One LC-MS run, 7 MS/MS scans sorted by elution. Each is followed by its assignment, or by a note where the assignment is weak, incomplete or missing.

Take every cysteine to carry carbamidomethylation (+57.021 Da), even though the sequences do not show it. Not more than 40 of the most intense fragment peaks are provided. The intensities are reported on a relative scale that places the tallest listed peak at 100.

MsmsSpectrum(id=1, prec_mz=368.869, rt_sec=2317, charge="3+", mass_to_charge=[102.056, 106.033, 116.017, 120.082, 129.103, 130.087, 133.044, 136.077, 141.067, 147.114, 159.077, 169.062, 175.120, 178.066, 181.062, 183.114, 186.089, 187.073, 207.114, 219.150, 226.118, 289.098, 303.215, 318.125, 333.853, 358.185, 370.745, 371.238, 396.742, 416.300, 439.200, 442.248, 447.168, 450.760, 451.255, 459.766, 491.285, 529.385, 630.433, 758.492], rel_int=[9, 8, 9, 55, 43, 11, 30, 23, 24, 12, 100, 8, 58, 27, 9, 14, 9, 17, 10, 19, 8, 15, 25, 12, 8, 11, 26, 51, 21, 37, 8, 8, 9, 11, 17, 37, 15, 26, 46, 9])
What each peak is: 175.120 y1 +R, 303.215 y2 +K, 416.300 y3 +L, 529.385 y4 +L, 630.433 y5 +T, 758.492 y6 +Q, 459.766 y7^2+ +C, 187.073 b2 +DA, 370.745 y6-H2O^2+, 371.238 y6-NH3^2+, 450.760 y7-H2O^2+, 451.255 y7-NH3^2+, 169.062 b2-H2O, 159.077 a2, 289.098 internal-CQ, 133.044 C(cam) immonium
First choice: DACQTLLKR
Reliability: very high
Not ruled out: -
Modifications: only the fixed ones
Molecular formula: C45H81N15O15S
Calculated mass: 1103.5757 Da
Matched intensity: 57%
Bonds covered: 7 of 8
Stretches of unproven order: D1-A2

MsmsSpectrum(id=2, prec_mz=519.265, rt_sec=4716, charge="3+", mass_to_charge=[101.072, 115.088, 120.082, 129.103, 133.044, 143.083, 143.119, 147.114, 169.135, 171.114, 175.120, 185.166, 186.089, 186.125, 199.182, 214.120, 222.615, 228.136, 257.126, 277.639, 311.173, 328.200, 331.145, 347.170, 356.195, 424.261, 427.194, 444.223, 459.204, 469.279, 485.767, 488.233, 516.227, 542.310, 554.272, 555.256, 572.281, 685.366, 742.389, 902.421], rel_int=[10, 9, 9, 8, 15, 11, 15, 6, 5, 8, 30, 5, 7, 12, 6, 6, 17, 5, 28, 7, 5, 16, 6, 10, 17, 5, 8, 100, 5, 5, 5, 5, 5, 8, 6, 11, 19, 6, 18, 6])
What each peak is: 175.120 y1 +R, 347.170 y3 +GD, 444.223 y4 +P, 222.615 y4^2+, 572.281 y5 +Q, 685.366 y6 +L, 742.389 y7 +G, 902.421 y8 +C, 143.083 b2 +AA, 257.126 b3 +N, 356.195 b4 +V, 469.279 b5 +L, 427.194 y4-NH3, 554.272 y5-H2O, 555.256 y5-NH3, 277.639 y5-H2O^2+, 115.088 a2, 328.200 a4, 143.119 internal-LG-CO, 171.114 internal-LG, 186.089 internal-AN, 186.125 internal-NV-CO, 214.120 internal-NV, 228.136 internal-LGG, 331.145 internal-CGL, 459.204 internal-CGLQ, 101.072 Q immonium, 133.044 C(cam) immonium
First choice: AANVLGGACGLQPGDR
Reliability: very high
Not ruled out: -
Modifications: only the fixed ones
Molecular formula: C63H106N22O22S
Calculated mass: 1554.7573 Da
Matched intensity: 85%
Bonds covered: 11 of 15
Stretches of unproven order: G6-A8, G14-D15

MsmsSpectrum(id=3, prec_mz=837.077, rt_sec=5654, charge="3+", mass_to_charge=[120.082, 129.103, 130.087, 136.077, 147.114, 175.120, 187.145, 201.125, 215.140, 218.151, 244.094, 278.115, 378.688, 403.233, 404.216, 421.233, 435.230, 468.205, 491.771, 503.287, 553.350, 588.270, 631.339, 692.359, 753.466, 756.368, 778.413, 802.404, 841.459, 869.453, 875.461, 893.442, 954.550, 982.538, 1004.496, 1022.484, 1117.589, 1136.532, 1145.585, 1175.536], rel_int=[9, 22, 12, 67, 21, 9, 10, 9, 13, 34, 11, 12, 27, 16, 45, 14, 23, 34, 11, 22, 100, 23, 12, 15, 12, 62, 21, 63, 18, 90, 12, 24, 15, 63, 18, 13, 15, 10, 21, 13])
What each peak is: 147.114 y1 +K, 218.151 y2 +A, 404.216 y4 +GQ(deam), 503.287 y5 +V, 631.339 y6 +Q, 778.413 y7 +F, 893.442 y8 +D, 1022.484 y9 +E, 1136.532 y10 +N, 756.368 b7, 378.688 b7^2+, 869.453 b8 +I, 435.230 b8^2+, 982.538 b9 +I, 491.771 b9^2+, 129.103 y1-H2O, 130.087 y1-NH3, 201.125 y2-NH3, 841.459 a8, 244.094 internal-EN, 278.115 internal-YN, 120.082 F immonium, 136.077 Y immonium
First choice: TSRPENAIIYNNNEDFQVGQ(deam)AK
Reliability: very high
Not ruled out: -
Modifications: deamidation on Q20
Molecular formula: C107H165N31O39
Calculated mass: 2508.1881 Da
Matched intensity: 61%
Bonds covered: 12 of 21
Stretches of unproven order: T1-A7, Y10-N12, G19-Q20

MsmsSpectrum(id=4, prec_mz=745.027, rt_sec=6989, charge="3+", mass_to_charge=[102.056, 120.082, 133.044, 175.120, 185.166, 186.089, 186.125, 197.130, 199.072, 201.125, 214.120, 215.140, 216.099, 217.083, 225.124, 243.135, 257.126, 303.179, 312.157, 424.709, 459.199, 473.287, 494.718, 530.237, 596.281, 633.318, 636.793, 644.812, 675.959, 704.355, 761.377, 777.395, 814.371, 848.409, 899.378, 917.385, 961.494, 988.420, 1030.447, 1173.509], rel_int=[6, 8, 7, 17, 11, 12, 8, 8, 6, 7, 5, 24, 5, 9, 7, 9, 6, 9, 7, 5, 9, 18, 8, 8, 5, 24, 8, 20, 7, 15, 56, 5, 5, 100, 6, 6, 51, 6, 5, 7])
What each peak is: 175.120 y1 +R, 303.179 y2 +Q, 473.287 y4 +GL, 633.318 y5 +C, 704.355 y6 +A, 761.377 y7 +G, 848.409 y8 +S, 424.709 y8^2+, 961.494 y9 +L, 243.135 b2 +EL, 917.385 b8, 988.420 b9 +A, 1173.509 b11 +AN, 225.124 b2-H2O, 312.157 b3-H2O, 899.378 b8-H2O, 102.056 a1, 215.140 a2, 186.089 internal-AN, 186.125 internal-NV-CO, 199.072 internal-SE-H2O, 201.125 internal-LS, 214.120 internal-NV, 216.099 internal-SQ, 217.083 internal-SE, 257.126 internal-QQ, 133.044 C(cam) immonium
First choice: ELSEN(deam)SQQAANVLSGACGLQR
Reliability: low
Not ruled out: ELSENSQ(deam)QAANVLSGACGLQR, very low; ELSENSQQ(deam)AANVLSGACGLQR, very low
Localization is not certain.

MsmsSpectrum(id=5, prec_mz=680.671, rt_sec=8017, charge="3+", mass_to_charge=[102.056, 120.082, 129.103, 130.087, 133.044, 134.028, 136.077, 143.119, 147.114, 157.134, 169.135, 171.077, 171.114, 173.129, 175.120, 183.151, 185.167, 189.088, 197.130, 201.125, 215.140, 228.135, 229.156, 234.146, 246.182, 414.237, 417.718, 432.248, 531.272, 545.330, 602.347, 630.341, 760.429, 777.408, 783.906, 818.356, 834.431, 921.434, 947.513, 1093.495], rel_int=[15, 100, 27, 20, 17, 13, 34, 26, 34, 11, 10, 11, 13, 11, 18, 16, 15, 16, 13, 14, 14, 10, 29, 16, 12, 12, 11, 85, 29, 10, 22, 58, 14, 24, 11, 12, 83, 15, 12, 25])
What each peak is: 147.114 y1 +K, 234.146 y2 +S, 432.248 y4 +PT, 545.330 y5 +L, 921.434 y8 +CTN(deam), 1093.495 y10 +GD, 531.272 b4, 630.341 b5 +V, 777.408 b6 +F, 834.431 b7 +G, 417.718 b7^2+, 947.513 b8 +I, 129.103 y1-H2O, 130.087 y1-NH3, 414.237 y4-H2O, 602.347 a5, 143.119 internal-GI-CO, 171.077 internal-TS-H2O, 171.114 internal-GI, 189.088 internal-TS, 228.135 internal-GIG, 120.082 F immonium, 133.044 C(cam) immonium, 136.077 Y immonium
First choice: RYPNVFGIGDCTN(deam)LPTSK
Reliability: very high
Not ruled out: -
Modifications: deamidation on N13
Molecular formula: C89H138N24O29S
Calculated mass: 2038.9782 Da
Matched intensity: 76%
Bonds covered: 10 of 17
Stretches of unproven order: R1-N4, G9-D10, C11-N13, P15-T16

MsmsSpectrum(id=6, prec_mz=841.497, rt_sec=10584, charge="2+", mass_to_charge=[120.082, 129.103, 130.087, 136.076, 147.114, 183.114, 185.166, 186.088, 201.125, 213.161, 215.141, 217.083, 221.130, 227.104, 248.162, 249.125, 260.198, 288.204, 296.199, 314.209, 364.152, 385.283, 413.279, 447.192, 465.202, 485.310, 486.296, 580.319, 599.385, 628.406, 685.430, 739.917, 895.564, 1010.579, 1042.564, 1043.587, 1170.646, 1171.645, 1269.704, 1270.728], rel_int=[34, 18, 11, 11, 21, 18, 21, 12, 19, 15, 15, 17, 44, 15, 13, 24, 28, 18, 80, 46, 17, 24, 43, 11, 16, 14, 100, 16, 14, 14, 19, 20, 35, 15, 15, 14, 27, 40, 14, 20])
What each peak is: 147.114 y1 +K, 260.198 y2 +L, 486.296 y4 +PQ(deam), 599.385 y5 +I, 1170.646 y11, 1269.704 y12 +V, 201.125 b2 +VT, 314.209 b3 +L, 413.279 b4 +V, 129.103 y1-H2O, 130.087 y1-NH3, 183.114 b2-H2O, 296.199 b3-H2O, 385.283 a4, 185.166 internal-LV-CO, 213.161 internal-LV, 215.141 internal-TL, 227.104 internal-PQ(deam)
First choice: VTLVVGASQDIIPQ(deam)LK
Reliability: very high
Not ruled out: -
Modifications: deamidation on Q14
Molecular formula: C76H132N18O24
Calculated mass: 1680.9662 Da
Matched intensity: 55%
Bonds covered: 8 of 15
Stretches of unproven order: V1-T2, G6-I11, P13-Q14

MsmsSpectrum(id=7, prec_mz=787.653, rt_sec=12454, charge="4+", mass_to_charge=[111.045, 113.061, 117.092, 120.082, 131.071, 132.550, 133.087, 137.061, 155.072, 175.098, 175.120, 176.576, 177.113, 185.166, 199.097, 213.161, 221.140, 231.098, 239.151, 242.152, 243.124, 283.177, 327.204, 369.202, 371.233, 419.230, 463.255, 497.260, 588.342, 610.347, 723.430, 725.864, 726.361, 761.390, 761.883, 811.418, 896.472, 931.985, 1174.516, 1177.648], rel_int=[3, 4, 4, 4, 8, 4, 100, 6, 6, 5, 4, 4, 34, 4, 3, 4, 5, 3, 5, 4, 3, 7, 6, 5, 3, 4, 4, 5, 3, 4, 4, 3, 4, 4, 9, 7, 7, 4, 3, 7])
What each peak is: 175.120 y1 +R, 369.202 y3 +GH, 497.260 y4 +Q, 610.347 y5 +L, 723.430 y6 +L, 588.342 y10^2+, 725.864 y12^2+ +CN(deam), 761.390 y13^2+ +A, 213.161 b2 +LV, 327.204 b3 +N, 185.166 a2, 726.361 y12^2+ isotope
First choice: LVNSVAGCADDALAGLVACN(deam)PNLQLLQGHR
Reliability: moderate
Not ruled out: LVNSVAGCADDALAGLVACNPNLQ(deam)LLQGHR, very low; LVNSVAGCADDALAGLVACNPN(deam)LQLLQGHR, very low
Localization is not certain.

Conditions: Origin (species): Homo sapiens. Sample conditions: method: Q Exactive, LC-MS/MS. Proteolytic enzyme: trypsin. The fragmentation method was HCD.